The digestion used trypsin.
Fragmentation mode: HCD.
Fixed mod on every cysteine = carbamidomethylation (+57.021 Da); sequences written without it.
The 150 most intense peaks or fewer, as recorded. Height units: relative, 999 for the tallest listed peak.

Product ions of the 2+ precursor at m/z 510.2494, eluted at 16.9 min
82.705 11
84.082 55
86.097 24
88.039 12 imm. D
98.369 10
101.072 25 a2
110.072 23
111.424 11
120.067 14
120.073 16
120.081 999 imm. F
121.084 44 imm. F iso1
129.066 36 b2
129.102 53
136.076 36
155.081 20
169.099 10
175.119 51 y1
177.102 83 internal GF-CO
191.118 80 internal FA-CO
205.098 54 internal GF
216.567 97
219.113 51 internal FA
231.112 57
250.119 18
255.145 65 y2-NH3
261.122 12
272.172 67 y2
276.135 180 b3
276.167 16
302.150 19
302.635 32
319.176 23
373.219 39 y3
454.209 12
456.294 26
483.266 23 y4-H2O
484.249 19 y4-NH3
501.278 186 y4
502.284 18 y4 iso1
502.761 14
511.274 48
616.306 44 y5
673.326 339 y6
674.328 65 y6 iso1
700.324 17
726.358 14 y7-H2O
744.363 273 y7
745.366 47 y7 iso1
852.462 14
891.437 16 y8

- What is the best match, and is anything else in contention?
  1. AGFAGDQTPR (confidence 0.99)